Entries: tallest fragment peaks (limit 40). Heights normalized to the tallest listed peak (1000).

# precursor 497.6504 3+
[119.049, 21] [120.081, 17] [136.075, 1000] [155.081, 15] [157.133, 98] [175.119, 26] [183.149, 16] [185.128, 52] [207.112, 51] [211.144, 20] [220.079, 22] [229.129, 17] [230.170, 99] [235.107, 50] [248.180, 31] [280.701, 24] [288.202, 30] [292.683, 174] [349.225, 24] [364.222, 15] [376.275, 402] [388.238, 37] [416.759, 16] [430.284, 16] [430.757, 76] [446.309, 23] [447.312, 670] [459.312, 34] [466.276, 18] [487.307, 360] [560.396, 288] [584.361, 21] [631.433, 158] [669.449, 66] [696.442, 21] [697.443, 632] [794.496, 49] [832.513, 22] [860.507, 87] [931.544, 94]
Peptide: [TMT6plex]-GTVPLYALAK[TMT6plex]
Probability correct: 99%
Molecular formula: C65[13C]8H121N13[15N]2O17
Explained intensity: 89%
Backbone bonds with an ion: 8 of 9
Measured neutral mass: 1489.929 Da
Residues the ladder does not order: G1-T2
Peak assignments: Imm-Y 136.075, AL-CO internal 157.133, PL-CO internal 183.149, AL internal 185.128, YA-CO internal 207.112, PL internal 211.144, tag ion 230.170, YA internal 235.107, y3 2+ 280.701, y1 376.275, b2 388.238, y2-NH3 430.284, y2 447.312, a3 459.312, b3 487.307, y3 560.396, b4 584.361, y4 631.433, a5 669.449, b5 697.443, y5 794.496, a6 832.513, b6 860.507, b7 931.544

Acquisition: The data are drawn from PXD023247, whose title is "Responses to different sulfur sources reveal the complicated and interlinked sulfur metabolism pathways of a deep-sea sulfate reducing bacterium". Taxon: Oceanidesulfovibrio marinus. Sample conditions: run type: fraction series; strain: CS1; material: cells. Digestion of the proteins employed trypsin. Spectra from Q Exactive Plus, fragmentation method HCD.